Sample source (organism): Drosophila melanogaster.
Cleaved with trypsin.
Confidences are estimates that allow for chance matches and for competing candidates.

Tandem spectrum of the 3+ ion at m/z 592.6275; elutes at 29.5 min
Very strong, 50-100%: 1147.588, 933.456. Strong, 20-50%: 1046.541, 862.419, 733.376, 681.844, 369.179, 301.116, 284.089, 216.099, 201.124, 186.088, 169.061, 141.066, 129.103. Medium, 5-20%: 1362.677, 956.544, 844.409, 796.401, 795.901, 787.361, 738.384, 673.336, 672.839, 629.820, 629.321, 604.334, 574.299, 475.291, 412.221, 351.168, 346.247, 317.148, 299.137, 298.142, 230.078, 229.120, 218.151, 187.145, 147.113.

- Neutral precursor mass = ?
  Multiplying (m/z − 1.00728) by 3 gives a neutral mass of 1774.861 Da.

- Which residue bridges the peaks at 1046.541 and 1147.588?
  The gap is 101.047, which matches threonine (T), residue mass 101.048.

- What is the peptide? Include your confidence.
  ANDLSQTLAEEEEKAK
Estimated confidence: 0.99

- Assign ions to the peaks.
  [(129.103, "y1-H2O"), (147.113, "y1"), (169.061, "b2-NH3"), (186.088, "b2"), (201.124, "y2-NH3"), (216.099, "internal SQ"), (218.151, "y2"), (229.120, "internal DL"), (230.078, "internal ND"), (284.089, "b3-NH3"), (299.137, "internal SQT-H2O"), (301.116, "b3"), (317.148, "internal SQT"), (346.247, "y3"), (475.291, "y4"), (574.299, "y10^2"), (604.334, "y5"), (629.321, "y11-H2O^2"), (629.820, "y11-NH3^2"), (672.839, "y12-H2O^2"), (673.336, "y12-NH3^2"), (681.844, "y12^2"), (733.376, "y6"), (738.384, "y13^2"), (795.901, "y14^2"), (796.401, "y14^2 iso1"), (844.409, "y7-H2O"), (862.419, "y7"), (933.456, "y8"), (1046.541, "y9"), (1147.588, "y10"), (1362.677, "y12")]

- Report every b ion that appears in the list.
  b2 and b3.